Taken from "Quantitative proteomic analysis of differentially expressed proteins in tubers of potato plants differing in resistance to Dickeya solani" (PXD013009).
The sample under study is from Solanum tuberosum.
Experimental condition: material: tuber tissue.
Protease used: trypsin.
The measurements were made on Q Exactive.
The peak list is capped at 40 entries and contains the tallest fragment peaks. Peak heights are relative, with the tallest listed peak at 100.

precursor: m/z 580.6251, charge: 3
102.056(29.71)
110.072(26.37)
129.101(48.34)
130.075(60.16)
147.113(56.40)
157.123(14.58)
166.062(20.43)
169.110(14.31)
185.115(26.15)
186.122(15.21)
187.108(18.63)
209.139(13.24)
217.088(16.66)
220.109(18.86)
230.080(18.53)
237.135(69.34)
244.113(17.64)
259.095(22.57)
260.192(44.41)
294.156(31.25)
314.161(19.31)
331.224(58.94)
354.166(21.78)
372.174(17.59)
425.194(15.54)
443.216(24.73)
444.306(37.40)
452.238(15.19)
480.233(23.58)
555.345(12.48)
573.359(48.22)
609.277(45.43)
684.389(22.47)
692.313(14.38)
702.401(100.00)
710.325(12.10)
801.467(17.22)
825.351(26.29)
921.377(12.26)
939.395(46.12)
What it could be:
  VHGWETDNVEEIALK | 99%
Modified residues: none
Molecular formula: C77H118N20O26
Monoisotopic mass: 1738.8526 Da
Matched intensity: 63%
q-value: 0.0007
Observed mass: 1738.853 Da
Matched peaks: y1 (147.113), y5 (573.359), y6 (702.401), y7 (801.467), b2 (237.135), b3 (294.156), b4 (480.233), b5 (609.277), b6 (710.325), b7 (825.351), b8 (939.395), y1-H2O (129.101), y5-H2O (555.345), y6-H2O (684.389), b6-H2O (692.313), b8-H2O (921.377), a2 (209.139), a4 (452.238), int EEI-H2O (354.166), int EEI (372.174), int EEIA (443.216), E immonium (102.056), H immonium (110.072)